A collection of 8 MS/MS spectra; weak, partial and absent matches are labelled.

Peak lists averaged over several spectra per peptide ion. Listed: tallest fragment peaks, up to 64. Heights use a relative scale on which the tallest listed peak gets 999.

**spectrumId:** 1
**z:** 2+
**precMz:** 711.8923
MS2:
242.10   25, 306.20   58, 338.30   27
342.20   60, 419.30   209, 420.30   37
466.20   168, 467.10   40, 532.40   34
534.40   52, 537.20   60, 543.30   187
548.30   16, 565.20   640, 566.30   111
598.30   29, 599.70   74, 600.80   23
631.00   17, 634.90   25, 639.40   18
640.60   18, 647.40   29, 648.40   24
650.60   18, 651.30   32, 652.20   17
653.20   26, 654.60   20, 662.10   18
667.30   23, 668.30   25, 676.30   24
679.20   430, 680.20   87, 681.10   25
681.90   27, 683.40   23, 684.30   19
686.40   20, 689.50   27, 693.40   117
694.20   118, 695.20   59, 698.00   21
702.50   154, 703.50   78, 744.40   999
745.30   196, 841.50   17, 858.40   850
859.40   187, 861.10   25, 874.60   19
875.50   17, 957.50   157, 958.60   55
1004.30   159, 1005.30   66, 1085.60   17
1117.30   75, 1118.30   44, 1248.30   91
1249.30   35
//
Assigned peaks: y2 +MR (306.20); y3 +L (419.30); y4 +I (532.40); y6 +PD (744.40); y7 +N (858.40); y8 +V (957.50); y9(2+) +Q (543.30); b3 +Q(-17.03)LI (338.30); b4 +Q (466.20); b5 +V (565.20); b6 +N (679.20); b9 +PDI (1004.30); b5-NH3 (548.30); a5 (537.20); a6 (651.30); precursor-H2O(2+) (702.50); y3 isotope (420.30); b4 isotope (467.10); b5 isotope (566.30); b6 isotope (680.20); y6 isotope (745.30); y7 isotope (859.40); y8 isotope (958.60); b9 isotope (1005.30)
Top candidate: Q(-17.03)LIQVNPDILMR
Confidence in the match: firm
Could also be: none close

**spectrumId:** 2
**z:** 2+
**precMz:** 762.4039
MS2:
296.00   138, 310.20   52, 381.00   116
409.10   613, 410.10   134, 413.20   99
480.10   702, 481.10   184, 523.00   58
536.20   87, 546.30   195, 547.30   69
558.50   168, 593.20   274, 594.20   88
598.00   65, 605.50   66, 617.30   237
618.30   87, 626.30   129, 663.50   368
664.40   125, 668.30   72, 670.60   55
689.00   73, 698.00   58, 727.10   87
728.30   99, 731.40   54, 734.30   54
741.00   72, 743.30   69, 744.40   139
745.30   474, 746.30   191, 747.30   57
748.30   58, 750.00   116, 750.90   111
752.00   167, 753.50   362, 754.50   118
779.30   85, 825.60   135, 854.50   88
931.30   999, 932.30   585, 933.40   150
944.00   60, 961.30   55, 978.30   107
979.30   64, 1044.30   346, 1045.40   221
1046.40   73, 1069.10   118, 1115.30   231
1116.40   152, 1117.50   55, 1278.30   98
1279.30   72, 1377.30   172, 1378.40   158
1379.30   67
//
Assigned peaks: y4 (546.30); y5 +A (617.30); y6 +Q (745.30); y7 +W (931.30); y8 +L (1044.30); y11(2+) +PLA (663.50); b3 +Q(-17.03)SP (296.00); b5 +LA (480.10); b6 +L (593.20); b7 +W (779.30); b9 +QA (978.30); y6-NH3 (728.30); b9-NH3 (961.30); a4 (381.00); y3 or b4 (409.10); y9(2+) or b10(2+) (558.50); b10 or y9 (1115.30); precursor-H2O(2+) (753.50); b5 isotope (481.10); y4 isotope (547.30); b6 isotope (594.20); y5 isotope (618.30); y6 isotope (746.30); y7 isotope (932.30); b9 isotope (979.30); y8 isotope (1045.40)
Top candidate: Q(-17.03)SPLALWQAHYVK
Confidence in the match: firm
Could also be: none close

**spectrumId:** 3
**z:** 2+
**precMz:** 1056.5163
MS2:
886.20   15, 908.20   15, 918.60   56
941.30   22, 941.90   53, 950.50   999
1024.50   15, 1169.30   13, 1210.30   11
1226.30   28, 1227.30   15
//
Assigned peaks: y7 (908.20); y11 (1226.30); y17(2+) (950.50); y17-H2O(2+) (941.30); y11 isotope (1227.30)
Top candidate: VIPGFMIQGGGFTEQM(+15.99)QQK
Confidence in the match: tentative
Could also be: VIPGFM(+15.99)IQGGGFTEQMQQK (speculative)

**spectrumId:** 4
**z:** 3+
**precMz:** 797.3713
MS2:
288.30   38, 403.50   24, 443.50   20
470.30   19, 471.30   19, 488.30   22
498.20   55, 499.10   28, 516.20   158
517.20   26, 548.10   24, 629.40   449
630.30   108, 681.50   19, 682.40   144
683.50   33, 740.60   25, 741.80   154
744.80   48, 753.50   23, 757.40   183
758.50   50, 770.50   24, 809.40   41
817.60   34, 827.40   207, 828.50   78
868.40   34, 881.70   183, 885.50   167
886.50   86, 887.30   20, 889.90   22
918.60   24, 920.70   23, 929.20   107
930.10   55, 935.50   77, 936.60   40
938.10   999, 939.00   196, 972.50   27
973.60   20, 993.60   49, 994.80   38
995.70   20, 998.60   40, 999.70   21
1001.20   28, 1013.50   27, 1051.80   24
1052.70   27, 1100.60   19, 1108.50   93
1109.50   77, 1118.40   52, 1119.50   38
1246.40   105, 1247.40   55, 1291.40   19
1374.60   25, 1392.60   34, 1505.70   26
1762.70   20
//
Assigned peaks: y2 +IR (288.30); y5 +PED (629.40); y6 +Q (757.40); y7 +Q (885.50); y8 +L (998.60); y15(2+) (889.90); y16(2+) +P (938.10); b5 (516.20); b8 +PDV (827.40); b10 +GE (1013.50); b13 +DYT (1392.60); b14 +L (1505.70); b14(2+) (753.50); b15(2+) +Q (817.60); b16(2+) +Q (881.70); b20(2+) (1108.50); y7-NH3 (868.40); y16-H2O(2+) (929.20); b8-H2O (809.40); b13-H2O (1374.60); a5 (488.30); b5 isotope (517.20); y5 isotope (630.30); y6 isotope (758.50); b8 isotope (828.50); y7 isotope (886.50); y8 isotope (999.70)
Top candidate: TGDEIPDVGEDYTLQQPEDIR
Confidence in the match: firm
Could also be: none close

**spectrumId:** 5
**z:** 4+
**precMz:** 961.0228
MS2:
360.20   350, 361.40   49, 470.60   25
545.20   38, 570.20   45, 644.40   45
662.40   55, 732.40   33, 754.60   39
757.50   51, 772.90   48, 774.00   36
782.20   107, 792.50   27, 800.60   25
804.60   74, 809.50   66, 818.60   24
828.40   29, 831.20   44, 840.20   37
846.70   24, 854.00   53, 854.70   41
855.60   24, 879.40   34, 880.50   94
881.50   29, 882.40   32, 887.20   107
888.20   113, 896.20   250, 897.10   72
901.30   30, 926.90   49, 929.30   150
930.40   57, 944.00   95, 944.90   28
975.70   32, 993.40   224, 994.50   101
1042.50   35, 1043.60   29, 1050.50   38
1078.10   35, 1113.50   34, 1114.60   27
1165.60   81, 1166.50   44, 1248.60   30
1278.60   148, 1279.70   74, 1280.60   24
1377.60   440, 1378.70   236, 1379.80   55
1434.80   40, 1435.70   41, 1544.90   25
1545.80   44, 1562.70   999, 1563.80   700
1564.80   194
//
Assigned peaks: b6 (662.40); b7 +F (809.50); b8 +A (880.50); b9 +I (993.40); b10 +G (1050.50); b11 +D (1165.60); b12 +I (1278.60); b13 +V (1377.60); b14 +G (1434.80); b15 +Q (1562.70); b15(2+) (782.20); b17(2+) +PM (896.20); b25(3+) (888.20); b6-H2O (644.40); b15-NH3 (1545.80); b18-NH3(2+) or b18-H2O(2+) (944.00); b8 isotope (881.50); b9 isotope (994.50); b11 isotope (1166.50); b12 isotope (1279.70); b13 isotope (1378.70); b14 isotope (1435.70); b15 isotope (1563.80)
Top candidate: TNVPHIFAIGDIVGQPMLAHKGVHEGHVAAEVIAGKK
Confidence in the match: good
Could also be: none close

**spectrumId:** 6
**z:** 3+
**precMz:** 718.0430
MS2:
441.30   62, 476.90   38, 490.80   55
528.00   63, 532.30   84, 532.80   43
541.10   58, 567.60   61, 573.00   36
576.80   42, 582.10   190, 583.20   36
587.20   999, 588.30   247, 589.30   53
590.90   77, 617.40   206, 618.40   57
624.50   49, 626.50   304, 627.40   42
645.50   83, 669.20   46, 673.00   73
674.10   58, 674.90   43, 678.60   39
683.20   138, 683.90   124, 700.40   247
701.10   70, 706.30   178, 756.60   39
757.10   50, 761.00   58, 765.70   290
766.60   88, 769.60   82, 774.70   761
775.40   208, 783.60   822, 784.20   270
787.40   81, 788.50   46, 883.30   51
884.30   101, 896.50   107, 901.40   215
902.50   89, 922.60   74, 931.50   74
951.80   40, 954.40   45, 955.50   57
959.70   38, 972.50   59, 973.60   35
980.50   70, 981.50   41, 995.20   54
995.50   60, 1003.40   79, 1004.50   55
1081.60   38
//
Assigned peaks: y6 (587.20); y7 +I (700.40); y8 +S (787.40); y9 +N (901.40); y10 +A (972.50); b7 (784.20); b9 +PV (980.50); b10 +T (1081.60); b11(2+) +V (590.90); b12(2+) +A (626.50); b15(2+) +NSI (783.60); b18(2+) +PQA (931.50); y9-NH3 (884.30); b10-H2O(2+) (532.30); b12-H2O(2+) (617.40); b13(2+) or y7-NH3 (683.20); b15-H2O(2+) or b15-NH3(2+) (774.70); y6 isotope (588.30); y8 isotope (788.50); y9 isotope (902.50); y10 isotope (973.60); b9 isotope (981.50)
Top candidate: TVHFQGNPVTVANSIPQAGSK
Confidence in the match: firm
Could also be: none close

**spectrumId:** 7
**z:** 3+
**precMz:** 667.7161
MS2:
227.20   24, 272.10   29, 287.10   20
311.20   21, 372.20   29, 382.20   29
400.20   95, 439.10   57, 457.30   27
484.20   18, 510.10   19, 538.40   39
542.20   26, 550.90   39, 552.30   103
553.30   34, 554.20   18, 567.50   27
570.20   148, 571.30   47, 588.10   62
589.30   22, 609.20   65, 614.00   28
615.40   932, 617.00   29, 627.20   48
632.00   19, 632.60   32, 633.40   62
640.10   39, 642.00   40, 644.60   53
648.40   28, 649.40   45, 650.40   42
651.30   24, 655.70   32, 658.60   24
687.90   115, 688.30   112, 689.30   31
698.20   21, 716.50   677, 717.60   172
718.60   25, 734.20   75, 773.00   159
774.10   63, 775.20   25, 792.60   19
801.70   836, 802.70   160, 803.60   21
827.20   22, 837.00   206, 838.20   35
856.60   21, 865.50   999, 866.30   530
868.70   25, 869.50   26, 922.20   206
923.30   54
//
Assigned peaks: y6 (649.40); y12(2+) (538.40); y15(2+) +SLV (687.90); y16(2+) +G (716.50); y17(2+) +L (773.00); y18(2+) +G (801.70); y19(2+) +A (837.00); y20(2+) +G (865.50); y21(2+) +I (922.20); y21(3+) (615.40); b3 +SAI (272.10); b5 +GA (400.20); b7 +GL (570.20); b8 +G (627.20); b6-H2O (439.10); b7-H2O (552.30); b7-H2O isotope (553.30); b7 isotope (571.30)
Top candidate: SAIGAGLGSLVGAGIGALSSSKK
Confidence in the match: firm
Could also be: none close

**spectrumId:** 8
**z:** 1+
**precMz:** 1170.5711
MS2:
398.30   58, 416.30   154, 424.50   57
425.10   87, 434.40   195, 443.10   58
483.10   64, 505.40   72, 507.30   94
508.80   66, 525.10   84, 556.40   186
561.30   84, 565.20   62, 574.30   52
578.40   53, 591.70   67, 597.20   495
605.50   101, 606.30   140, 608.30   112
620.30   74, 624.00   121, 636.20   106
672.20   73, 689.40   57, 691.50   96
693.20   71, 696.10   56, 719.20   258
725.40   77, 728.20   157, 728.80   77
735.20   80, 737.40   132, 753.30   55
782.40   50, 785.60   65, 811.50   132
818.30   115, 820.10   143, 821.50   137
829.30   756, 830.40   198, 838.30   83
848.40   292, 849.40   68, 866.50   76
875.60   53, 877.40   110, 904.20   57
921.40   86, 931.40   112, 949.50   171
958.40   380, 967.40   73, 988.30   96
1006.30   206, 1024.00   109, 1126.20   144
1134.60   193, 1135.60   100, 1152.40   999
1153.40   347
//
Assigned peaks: y5 (597.20); y6 +M (728.20); y7 +T (829.30); y8 +E (958.40); b6 (737.40); b6-H2O (719.20); b7-H2O (848.40); b8-H2O (949.50); b9-H2O (1006.30); a7 (838.30); precursor-H2O (1152.40); y7 isotope (830.40); b7-H2O isotope (849.40)
Top candidate: VIETMYETGK
Confidence in the match: firm
Could also be: none close

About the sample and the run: The material is from Escherichia coli. Fragmentation method: CID. Fragment masses are of low resolution, good to about 0.5 m/z.